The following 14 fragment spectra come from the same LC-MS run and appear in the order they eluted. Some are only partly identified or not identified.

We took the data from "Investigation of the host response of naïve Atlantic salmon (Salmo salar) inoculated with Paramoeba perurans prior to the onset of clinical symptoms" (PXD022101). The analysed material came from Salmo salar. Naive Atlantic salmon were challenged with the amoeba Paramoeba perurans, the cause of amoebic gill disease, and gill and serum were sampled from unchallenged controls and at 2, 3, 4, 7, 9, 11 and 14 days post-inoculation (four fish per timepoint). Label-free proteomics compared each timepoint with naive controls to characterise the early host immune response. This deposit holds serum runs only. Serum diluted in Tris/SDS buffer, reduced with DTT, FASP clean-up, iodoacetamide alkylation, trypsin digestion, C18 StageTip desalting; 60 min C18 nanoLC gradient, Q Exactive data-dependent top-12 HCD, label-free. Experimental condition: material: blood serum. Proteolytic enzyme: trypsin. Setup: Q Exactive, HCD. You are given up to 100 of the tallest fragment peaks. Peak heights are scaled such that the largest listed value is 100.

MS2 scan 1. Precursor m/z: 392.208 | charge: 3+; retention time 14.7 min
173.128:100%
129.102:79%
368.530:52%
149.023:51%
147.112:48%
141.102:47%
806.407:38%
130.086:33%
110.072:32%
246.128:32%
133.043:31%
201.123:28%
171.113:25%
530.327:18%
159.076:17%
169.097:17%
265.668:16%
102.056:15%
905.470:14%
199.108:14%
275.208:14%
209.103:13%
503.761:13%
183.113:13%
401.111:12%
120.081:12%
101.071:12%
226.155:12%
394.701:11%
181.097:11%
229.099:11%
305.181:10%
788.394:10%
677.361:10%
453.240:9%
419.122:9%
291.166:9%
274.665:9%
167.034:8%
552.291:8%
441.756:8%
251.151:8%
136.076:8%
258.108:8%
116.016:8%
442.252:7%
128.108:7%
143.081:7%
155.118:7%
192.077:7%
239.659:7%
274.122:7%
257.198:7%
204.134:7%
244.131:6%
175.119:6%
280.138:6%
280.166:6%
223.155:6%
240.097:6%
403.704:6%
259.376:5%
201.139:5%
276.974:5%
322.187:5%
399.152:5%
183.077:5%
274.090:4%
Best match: APTVEEC[Carbamidomethyl]IKK (confident)
Intensity explained: 45%
Stretches of unproven order: C7-I8
Peak identities:
102.06 immonium E
129.10 y1-H2O
130.09 y1-NH3
133.04 immonium C(cam)
141.10 a2
147.11 y1
169.10 b2
257.20 y2-H2O
274.67 y4 2+
275.21 y2
368.53 y9 3+
394.70 y6-H2O 2+
401.11 internal-EEC[Carbamidomethyl]-H2O
403.70 y6 2+
419.12 internal-EEC[Carbamidomethyl]
453.24 y7 2+
503.76 y8 2+
552.29 y9 2+
677.36 y5
788.39 y6-H2O
806.41 y6
905.47 y7

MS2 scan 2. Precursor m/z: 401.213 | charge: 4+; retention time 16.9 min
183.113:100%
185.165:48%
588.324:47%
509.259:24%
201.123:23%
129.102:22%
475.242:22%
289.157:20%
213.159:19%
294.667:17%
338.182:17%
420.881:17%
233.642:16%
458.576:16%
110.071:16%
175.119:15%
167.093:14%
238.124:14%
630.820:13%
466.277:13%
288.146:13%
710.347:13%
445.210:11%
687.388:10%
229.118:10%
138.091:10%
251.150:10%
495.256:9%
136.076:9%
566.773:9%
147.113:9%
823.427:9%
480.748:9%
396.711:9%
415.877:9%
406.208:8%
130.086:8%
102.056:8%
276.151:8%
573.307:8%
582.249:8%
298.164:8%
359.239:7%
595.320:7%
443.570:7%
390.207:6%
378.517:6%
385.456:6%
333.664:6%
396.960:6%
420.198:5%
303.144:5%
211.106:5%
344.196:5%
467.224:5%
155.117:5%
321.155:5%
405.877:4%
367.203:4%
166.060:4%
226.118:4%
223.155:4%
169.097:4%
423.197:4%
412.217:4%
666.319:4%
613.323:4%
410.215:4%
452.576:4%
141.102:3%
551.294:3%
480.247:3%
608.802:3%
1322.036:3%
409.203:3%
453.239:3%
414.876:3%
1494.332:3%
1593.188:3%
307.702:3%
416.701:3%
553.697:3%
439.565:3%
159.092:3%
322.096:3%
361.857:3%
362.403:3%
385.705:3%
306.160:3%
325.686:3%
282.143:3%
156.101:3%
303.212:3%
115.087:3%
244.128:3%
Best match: EVLDKH[Carbamidomethyl]IDEYRK (doubtful) / EVLDK[Carbamidomethyl]HIDEYRK (doubtful)
These differ only in where the modification sits.
Peak identities for the leading candidate:
102.06 a1
110.07 immonium H
129.10 y1-H2O
130.09 y1-NH3
136.08 immonium Y
147.11 y1
201.12 a2
211.11 b2-H2O
229.12 b2
233.64 y3 2+
289.16 y4-H2O 2+
298.16 y4 2+
303.21 y2
390.21 b6 2+
396.71 prec-H2O 4+
396.96 prec-NH3 4+
412.22 y6 2+
420.88 y9 3+
423.20 internal-H[Carbamidomethyl]ID
458.58 y10 3+
466.28 y3
495.26 b8-H2O 2+
509.26 y7 2+
551.29 internal-LDKH[Carbamidomethyl]
573.31 y8 2+
595.32 y4
630.82 y9 2+
710.35 y5
823.43 y6

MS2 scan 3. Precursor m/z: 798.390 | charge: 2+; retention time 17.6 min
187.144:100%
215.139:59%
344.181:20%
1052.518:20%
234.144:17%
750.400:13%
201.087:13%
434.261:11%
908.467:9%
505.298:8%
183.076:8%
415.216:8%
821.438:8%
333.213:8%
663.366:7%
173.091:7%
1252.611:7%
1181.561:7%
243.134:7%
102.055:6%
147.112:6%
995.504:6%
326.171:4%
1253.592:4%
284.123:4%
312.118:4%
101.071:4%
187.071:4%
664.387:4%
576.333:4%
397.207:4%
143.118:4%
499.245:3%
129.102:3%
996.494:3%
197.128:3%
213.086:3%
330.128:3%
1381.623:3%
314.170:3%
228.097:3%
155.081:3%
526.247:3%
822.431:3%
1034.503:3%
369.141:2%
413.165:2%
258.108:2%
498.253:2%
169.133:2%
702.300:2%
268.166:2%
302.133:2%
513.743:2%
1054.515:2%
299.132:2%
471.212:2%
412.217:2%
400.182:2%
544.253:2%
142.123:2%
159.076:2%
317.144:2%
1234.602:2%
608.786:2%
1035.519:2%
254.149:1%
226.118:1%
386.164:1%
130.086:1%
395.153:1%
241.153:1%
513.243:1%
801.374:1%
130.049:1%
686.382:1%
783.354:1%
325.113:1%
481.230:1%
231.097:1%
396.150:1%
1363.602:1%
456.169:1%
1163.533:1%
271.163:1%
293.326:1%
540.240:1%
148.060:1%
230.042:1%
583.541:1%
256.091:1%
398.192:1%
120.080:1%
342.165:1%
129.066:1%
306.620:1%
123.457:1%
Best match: TLEAEGSSASSAATVSK (confident)
Intensity explained: 80%
Protein: Fibrinogen alpha chain (LOC106578169, A0A1S3N9Y0)
Protein positions: 257-273
Stretches of unproven order: T1-L2
Peak identities:
102.06 immonium E
129.10 y1-H2O
130.09 y1-NH3
147.11 y1
155.08 internal-AT-H2O
159.08 internal-SA
173.09 internal-AT
183.08 internal-EA-H2O
187.07 internal-EG
187.14 a2
197.13 b2-H2O
201.09 internal-EA
215.14 b2
234.14 y2
243.13 internal-LE
258.11 internal-AEG
312.12 internal-EAE-H2O
314.17 internal-LEA
317.14 internal-ASSA
326.17 b3-H2O
330.13 internal-EAE
333.21 y3
344.18 b3
397.21 b4-H2O
415.22 b4
434.26 y4
498.25 y11 2+
505.30 y5
526.25 b5-H2O
544.25 b5
576.33 y6
663.37 y7
750.40 y8
821.44 y9
908.47 y10
995.50 y11
1034.50 y12-H2O
1052.52 y12
1181.56 y13
1234.60 y14-H2O
1252.61 y14

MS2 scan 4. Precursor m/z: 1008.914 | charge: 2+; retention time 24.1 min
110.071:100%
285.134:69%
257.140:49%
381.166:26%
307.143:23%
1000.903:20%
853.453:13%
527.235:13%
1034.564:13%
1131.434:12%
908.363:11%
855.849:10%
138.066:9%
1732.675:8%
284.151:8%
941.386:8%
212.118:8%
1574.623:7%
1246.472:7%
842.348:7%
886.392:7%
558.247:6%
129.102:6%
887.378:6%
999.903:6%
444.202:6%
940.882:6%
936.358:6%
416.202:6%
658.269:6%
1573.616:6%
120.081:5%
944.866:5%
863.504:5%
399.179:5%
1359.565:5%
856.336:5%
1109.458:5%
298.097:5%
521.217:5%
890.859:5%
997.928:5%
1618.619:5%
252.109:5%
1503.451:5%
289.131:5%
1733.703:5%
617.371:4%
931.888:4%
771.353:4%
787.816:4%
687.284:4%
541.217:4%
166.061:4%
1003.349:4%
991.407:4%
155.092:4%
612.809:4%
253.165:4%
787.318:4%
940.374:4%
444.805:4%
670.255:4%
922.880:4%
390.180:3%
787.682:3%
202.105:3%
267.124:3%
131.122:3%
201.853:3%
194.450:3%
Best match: HFNQMLDYTSAENHC[Carbamidomethyl]K plus a sodium ion in place of a proton (+21.982 Da), site not determined (fairly confident)
Protein: Lectin (LOC106597314, A0A1S3QVR5)
Protein positions: 56-71
Peak identities:
110.07 immonium H
120.08 immonium F
129.10 y1-H2O
252.11 internal-NH
257.14 a2
267.12 b2-H2O
285.13 b2
289.13 y2-H2O
298.10 internal-HC[Carbamidomethyl]
307.14 y2
381.17 b3-H2O
399.18 b3
444.20 y3
521.22 internal-FNQM
527.24 b4
541.22 y4-NH3
558.25 y4
658.27 b5
670.26 y5-NH3
687.28 y5
771.35 b6
787.32 b13 2+
787.82 b13 2+ iso1
855.85 b14 2+
908.36 b7
931.89 y15-NH3 2+
940.37 y15 2+
940.88 y15 2+ iso1
941.39 y15 2+ iso2
999.90 prec-H2O 2+
1109.46 y9
1246.47 y10
1359.57 y11
1573.62 b13
1574.62 b13 iso1
1732.68 y14

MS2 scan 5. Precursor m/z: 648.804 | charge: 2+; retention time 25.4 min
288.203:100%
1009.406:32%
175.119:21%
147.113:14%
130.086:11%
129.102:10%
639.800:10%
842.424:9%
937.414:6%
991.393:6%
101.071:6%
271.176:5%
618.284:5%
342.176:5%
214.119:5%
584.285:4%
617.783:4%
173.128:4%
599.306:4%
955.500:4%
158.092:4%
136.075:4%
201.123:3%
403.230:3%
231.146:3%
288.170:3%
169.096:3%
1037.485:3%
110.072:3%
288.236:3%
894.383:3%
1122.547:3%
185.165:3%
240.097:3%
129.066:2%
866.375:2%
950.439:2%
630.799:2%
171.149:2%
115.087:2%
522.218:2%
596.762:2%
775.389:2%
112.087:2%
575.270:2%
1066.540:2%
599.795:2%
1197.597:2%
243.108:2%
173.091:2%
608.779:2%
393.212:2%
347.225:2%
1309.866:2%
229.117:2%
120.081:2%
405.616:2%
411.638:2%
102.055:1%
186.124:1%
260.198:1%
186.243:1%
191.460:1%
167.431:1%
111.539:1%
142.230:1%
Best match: no reliable match

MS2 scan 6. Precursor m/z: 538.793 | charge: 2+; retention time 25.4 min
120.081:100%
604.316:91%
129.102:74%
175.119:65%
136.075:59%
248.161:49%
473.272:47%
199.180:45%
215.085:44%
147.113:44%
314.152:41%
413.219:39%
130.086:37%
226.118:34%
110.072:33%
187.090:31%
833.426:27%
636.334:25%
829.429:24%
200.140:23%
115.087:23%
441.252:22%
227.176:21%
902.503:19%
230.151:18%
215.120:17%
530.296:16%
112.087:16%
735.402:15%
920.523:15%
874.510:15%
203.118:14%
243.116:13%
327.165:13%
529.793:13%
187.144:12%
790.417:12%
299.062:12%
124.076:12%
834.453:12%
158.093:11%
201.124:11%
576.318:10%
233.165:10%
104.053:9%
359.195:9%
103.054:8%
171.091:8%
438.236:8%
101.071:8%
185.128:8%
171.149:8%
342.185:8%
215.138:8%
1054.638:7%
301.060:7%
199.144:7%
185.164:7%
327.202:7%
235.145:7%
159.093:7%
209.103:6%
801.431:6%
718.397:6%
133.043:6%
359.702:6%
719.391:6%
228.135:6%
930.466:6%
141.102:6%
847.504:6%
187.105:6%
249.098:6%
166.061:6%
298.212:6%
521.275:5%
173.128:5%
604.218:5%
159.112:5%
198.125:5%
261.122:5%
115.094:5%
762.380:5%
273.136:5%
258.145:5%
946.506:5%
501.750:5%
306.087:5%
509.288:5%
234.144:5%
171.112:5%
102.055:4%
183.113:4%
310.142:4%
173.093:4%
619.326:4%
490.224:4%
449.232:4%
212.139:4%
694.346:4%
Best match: KETVEELTK (tentative)
Peak identities:
102.06 immonium E
129.10 y1-H2O
130.09 y1-NH3
147.11 y1
230.15 a2
248.16 y2
258.15 b2
359.20 b3
359.70 y6 2+
529.79 prec-H2O 2+
530.30 prec-H2O 2+ iso1
619.33 y5
718.40 y6
801.43 y7-H2O
829.43 b7
930.47 b8

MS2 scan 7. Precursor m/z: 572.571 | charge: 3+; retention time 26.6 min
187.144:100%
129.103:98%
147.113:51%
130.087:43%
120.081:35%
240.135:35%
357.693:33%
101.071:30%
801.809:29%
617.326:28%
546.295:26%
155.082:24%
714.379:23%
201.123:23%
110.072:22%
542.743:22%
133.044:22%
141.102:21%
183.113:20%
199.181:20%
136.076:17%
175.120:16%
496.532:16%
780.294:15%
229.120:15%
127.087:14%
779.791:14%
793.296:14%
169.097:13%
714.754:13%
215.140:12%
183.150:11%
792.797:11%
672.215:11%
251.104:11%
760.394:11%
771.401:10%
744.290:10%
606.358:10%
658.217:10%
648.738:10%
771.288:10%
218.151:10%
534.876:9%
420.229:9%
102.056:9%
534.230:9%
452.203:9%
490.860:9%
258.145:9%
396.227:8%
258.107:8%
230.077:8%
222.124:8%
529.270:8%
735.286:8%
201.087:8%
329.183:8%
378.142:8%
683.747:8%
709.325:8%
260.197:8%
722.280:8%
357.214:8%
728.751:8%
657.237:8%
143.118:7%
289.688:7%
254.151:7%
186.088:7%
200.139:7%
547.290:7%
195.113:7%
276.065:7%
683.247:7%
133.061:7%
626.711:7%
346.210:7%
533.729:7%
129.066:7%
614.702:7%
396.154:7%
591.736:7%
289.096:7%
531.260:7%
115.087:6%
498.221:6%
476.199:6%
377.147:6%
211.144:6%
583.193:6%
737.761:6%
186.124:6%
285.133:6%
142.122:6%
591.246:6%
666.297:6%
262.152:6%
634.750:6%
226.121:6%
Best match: IDC[Carbamidomethyl]QDAPTVEEC[Carbamidomethyl]IK with a potassium ion in place of a proton (+37.956 Da); the site is not settled (tentative)
Peak identities:
101.07 immonium Q
102.06 immonium E
129.10 y1-H2O
130.09 y1-NH3
133.04 immonium C(cam)
147.11 y1
201.12 a2
229.12 b2
260.20 y2
420.23 y3
496.53 y12 3+
531.26 y4-H2O
534.88 y13 3+
591.25 y10-H2O 2+
591.74 y10-NH3 2+
735.29 y12-H2O 2+
744.29 y12 2+
792.80 y13-H2O 2+
793.30 y13-NH3 2+
801.81 y13 2+

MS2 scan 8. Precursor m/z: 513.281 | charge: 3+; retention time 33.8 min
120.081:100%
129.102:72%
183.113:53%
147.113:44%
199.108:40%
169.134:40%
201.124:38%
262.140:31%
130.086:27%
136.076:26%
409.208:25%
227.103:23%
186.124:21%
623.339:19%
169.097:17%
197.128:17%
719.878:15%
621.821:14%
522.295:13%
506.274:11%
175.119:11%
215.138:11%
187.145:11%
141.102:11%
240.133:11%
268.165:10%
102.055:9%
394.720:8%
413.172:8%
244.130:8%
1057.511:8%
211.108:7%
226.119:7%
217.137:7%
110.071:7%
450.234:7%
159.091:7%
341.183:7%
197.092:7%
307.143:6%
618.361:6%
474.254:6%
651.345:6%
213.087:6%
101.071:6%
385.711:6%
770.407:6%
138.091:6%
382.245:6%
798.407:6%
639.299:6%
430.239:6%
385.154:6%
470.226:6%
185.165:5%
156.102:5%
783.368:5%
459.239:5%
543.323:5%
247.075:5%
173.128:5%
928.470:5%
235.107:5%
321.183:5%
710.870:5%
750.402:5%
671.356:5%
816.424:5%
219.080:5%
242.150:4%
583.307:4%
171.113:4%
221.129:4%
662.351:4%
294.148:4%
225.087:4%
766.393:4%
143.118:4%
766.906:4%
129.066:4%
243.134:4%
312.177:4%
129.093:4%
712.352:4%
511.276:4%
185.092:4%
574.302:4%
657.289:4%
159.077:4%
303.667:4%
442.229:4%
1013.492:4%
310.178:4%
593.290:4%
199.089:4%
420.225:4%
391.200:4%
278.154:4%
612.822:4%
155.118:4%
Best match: VPVK[Carbamidomethyl]EGTFTLFDK (fairly confident)
Intensity explained: 44%
Protein: Hemopexin (hpxa, A0A1S3PQV6)
Protein positions: 387-399
Stretches of unproven order: G6-T7
Peak identities:
102.06 immonium E
120.08 immonium F
129.10 y1-H2O
130.09 y1-NH3
147.11 y1
169.13 a2
197.13 b2
244.13 y2-H2O
262.14 y2
312.18 y5 2+
382.25 internal-PVK[Carbamidomethyl]
385.71 y6 2+
391.20 y3-H2O
409.21 y3
522.30 y4
612.82 y10-H2O 2+
621.82 y10 2+
623.34 y5
662.35 y11-H2O 2+
671.36 y11 2+
719.88 y12 2+
770.41 y6
928.47 y8
1057.51 y9

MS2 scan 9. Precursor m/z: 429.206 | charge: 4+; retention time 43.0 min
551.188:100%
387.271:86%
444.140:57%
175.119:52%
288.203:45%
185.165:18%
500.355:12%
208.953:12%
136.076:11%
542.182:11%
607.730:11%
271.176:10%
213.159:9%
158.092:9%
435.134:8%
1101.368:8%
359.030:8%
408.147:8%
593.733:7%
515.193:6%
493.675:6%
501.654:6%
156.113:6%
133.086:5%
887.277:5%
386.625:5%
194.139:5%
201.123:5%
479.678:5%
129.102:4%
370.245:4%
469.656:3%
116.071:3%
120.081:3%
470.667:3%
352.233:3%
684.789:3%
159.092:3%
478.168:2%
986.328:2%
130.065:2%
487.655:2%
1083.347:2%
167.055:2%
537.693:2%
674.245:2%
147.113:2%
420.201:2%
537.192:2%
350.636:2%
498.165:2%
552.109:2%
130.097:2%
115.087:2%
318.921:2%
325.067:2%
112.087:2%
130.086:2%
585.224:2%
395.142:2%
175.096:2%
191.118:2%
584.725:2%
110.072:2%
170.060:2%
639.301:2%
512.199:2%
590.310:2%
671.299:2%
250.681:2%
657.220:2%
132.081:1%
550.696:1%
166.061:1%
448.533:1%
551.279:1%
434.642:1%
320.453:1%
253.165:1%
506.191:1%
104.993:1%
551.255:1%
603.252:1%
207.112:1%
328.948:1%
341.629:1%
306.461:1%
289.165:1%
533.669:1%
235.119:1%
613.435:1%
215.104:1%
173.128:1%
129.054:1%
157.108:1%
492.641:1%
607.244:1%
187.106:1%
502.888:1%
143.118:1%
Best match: YASAPEDDVDILVIR with a calcium ion in place of two protons (+37.947 Da); the site is not settled (fairly confident)
Peak identities:
112.09 immonium R-NH3
136.08 immonium Y
157.11 y1-H2O
158.09 y1-NH3
175.12 y1
194.14 y3 2+
207.11 a2
250.68 y4 2+
271.18 y2-NH3
288.20 y2
370.25 y3-NH3
387.27 y3
500.36 y4
613.44 y5
657.22 b6
887.28 b8
1101.37 b10

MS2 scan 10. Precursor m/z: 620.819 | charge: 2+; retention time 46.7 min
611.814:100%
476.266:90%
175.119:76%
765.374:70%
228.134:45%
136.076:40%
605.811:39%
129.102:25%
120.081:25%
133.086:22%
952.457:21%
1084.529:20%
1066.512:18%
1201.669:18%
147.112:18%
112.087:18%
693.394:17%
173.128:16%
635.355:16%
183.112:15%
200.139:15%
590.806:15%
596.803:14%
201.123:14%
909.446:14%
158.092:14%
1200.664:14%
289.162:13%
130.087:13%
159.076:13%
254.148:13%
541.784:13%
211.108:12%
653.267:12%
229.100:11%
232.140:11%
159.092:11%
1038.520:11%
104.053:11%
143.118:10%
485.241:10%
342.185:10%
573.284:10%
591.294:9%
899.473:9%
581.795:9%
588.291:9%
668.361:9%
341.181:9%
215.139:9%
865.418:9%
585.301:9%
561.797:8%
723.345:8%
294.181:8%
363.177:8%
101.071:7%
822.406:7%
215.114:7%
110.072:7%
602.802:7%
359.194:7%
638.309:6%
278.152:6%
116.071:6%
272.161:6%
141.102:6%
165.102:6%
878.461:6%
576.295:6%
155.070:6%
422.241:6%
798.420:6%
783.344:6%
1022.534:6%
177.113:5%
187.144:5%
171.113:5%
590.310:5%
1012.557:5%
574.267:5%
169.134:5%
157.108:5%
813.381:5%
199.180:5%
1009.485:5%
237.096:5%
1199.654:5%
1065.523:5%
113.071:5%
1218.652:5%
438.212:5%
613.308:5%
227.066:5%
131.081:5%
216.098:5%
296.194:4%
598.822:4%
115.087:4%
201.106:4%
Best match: ASLSVLGDLMGR with a sodium ion in place of a proton (+21.982 Da); the site is not settled (fairly confident)
Peak identities:
104.05 immonium M
112.09 immonium R-NH3
131.08 a2
143.12 internal-LG-CO
157.11 y1-H2O
158.09 y1-NH3
159.08 b2
171.11 internal-LG
173.13 internal-SL-CO
175.12 y1
183.11 internal-SL-H2O
201.12 internal-SL
215.11 y2-NH3
232.14 y2
254.15 b3-H2O
272.16 b3
341.18 b4-H2O
359.19 b4
363.18 y3
476.27 y4
485.24 y9 2+
541.78 y10 2+
576.30 y11-H2O 2+
585.30 y11 2+
611.81 prec-H2O 2+
653.27 y6-NH3
765.37 b8
865.42 y8-NH3
878.46 b9
952.46 y9-NH3
1009.49 b10
1038.52 a11
1065.52 y10-NH3
1066.51 b11

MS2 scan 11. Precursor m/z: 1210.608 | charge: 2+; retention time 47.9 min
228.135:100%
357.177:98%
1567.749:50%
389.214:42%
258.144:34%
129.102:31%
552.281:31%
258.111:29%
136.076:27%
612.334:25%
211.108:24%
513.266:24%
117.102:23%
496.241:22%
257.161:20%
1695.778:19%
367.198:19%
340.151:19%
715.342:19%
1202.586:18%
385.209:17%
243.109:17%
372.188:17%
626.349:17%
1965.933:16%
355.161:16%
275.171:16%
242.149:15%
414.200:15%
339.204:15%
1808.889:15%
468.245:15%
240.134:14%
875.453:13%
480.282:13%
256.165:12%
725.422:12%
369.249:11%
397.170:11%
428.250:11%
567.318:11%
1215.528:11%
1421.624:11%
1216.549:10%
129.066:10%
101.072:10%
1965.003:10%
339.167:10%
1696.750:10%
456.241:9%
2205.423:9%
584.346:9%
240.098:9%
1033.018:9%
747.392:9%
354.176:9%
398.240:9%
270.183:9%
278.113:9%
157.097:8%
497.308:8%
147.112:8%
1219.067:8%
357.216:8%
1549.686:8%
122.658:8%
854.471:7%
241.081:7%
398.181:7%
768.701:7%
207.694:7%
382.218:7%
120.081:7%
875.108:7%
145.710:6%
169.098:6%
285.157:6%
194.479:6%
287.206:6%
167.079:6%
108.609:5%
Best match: VQEVGVLQPAAISVYEYYNQK, carrying a sodium ion in place of a proton (+21.982 Da) at an undetermined site (fairly confident)
Peak identities:
101.07 immonium Q
129.10 y1-H2O
136.08 immonium Y
147.11 y1
157.10 internal-VG
169.10 internal-PA
211.11 b2-NH3
228.14 b2
240.10 internal-QE-H2O
240.13 internal-PAA
242.15 internal-LQ
243.11 internal-NQ
256.17 internal-VGV
257.16 y2-H2O
258.11 internal-QE
258.14 y2-NH3
270.18 internal-GVL
275.17 y2
278.11 internal-YN
339.17 b3-H2O
339.20 internal-LQP
340.15 b3-NH3
357.18 b3
369.25 internal-VGVL
372.19 y3-NH3
385.21 internal-EVGV
389.21 y3
398.24 internal-GVLQ
414.20 internal-QEVG
428.25 a4
456.24 b4
496.24 b5-NH3
513.27 b5
552.28 y4
612.33 b6
715.34 y5
725.42 b7
1215.53 y9
1567.75 y13
1695.78 y14
1808.89 y15
1965.00 y17

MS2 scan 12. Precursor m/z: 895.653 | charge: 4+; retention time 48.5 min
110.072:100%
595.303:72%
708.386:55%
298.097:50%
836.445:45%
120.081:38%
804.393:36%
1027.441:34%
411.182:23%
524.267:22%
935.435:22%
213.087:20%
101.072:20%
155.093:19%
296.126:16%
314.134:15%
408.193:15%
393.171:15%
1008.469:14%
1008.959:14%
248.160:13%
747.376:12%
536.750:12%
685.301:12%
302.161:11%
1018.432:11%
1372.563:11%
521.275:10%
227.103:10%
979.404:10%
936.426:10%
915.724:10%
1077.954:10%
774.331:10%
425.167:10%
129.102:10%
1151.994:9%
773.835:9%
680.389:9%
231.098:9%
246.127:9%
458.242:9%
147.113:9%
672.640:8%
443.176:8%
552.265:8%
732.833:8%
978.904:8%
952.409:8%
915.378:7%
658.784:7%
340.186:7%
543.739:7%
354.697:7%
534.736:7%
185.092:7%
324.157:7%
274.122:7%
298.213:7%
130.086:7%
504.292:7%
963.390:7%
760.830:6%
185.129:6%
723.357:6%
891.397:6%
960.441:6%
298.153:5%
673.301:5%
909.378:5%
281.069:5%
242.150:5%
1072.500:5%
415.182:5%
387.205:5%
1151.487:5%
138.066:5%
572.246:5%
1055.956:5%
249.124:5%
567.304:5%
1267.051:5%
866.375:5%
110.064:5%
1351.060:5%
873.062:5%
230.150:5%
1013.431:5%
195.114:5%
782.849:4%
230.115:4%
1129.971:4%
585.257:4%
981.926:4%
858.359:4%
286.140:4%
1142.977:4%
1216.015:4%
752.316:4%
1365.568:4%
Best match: HC[Carbamidomethyl]ILAIQPDTEFTPPELDASSFHMGPELC[Carbamidomethyl]TK + a calcium ion in place of two protons (+37.947 Da) (site open) (fairly confident)
Peak identities:
101.07 immonium Q
110.07 immonium H
120.08 immonium F
129.10 y1-H2O
130.09 y1-NH3
147.11 y1
185.09 internal-PD-CO
185.13 internal-LA
195.11 internal-PP
213.09 internal-PD
227.10 internal-PE
230.15 y2-H2O
242.15 internal-IQ
246.13 internal-C[Carbamidomethyl]I-CO
248.16 y2
249.12 internal-FT
274.12 internal-C[Carbamidomethyl]I
296.13 internal-PDT-H2O
298.10 b2
298.15 b5 2+
298.21 internal-ILA
314.13 internal-PDT
324.16 internal-PPE
340.19 internal-PEL
354.70 b6 2+
387.21 internal-C[Carbamidomethyl]IL
393.17 b3-H2O
408.19 y3
411.18 b3
458.24 b8-H2O 2+
521.28 y4
524.27 b4
536.75 y9 2+
552.27 internal-PPELD
567.30 a5
595.30 b5
658.78 b11 2+
672.64 y18 3+
680.39 a6
708.39 b6
732.83 y13 2+
747.38 y6
773.84 b13-H2O 2+
774.33 b13-NH3 2+
782.85 b13 2+
804.39 y7
836.45 b7
891.40 prec-NH3 4+
915.38 y24 3+
935.44 y8
1008.47 y18 2+
1072.50 y9
1216.02 y21 2+

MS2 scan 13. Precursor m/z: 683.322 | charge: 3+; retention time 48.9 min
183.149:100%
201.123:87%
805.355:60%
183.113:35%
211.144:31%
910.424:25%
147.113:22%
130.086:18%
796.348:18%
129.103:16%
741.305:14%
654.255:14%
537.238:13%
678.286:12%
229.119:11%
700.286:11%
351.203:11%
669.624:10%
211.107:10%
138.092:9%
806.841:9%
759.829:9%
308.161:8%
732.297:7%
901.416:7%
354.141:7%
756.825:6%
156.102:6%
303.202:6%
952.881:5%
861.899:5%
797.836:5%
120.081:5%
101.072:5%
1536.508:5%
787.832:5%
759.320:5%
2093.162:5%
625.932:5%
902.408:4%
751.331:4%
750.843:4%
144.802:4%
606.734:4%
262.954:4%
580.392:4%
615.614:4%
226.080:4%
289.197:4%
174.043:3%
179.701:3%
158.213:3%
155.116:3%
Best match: EVPLPIAGIEAGMC[Carbamidomethyl]GPDGVK with a calcium ion in place of two protons (+37.947 Da); the site is not settled (tentative)
Peak identities:
129.10 y1-H2O
130.09 y1-NH3
147.11 y1
183.15 internal-PL-CO
201.12 a2
211.11 b2-H2O
211.14 internal-PL
229.12 b2
303.20 y3
308.16 b3-H2O
700.29 y14 2+
756.83 y15 2+
796.35 y16-H2O 2+
805.36 y16 2+
861.90 y17 2+
901.42 y18-H2O 2+
910.42 y18 2+

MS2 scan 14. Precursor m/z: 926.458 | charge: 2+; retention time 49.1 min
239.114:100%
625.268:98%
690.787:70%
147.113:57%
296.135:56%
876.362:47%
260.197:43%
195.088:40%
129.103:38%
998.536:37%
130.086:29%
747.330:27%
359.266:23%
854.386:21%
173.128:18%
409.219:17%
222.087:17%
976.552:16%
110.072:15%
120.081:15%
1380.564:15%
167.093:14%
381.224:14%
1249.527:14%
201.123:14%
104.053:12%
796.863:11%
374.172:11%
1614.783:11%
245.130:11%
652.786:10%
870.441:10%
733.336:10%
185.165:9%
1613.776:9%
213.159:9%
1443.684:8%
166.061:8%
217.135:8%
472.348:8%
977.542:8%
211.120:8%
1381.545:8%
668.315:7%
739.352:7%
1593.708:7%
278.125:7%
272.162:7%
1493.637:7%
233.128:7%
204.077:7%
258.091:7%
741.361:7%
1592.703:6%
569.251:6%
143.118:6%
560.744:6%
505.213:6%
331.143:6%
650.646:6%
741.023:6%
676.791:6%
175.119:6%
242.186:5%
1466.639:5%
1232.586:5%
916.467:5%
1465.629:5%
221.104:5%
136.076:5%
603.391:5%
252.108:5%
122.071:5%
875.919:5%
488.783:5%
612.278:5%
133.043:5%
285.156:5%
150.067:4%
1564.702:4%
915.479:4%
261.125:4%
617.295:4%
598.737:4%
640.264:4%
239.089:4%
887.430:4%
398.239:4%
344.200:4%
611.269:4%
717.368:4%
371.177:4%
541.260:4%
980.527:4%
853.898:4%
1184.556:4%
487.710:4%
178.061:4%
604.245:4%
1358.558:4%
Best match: no confident match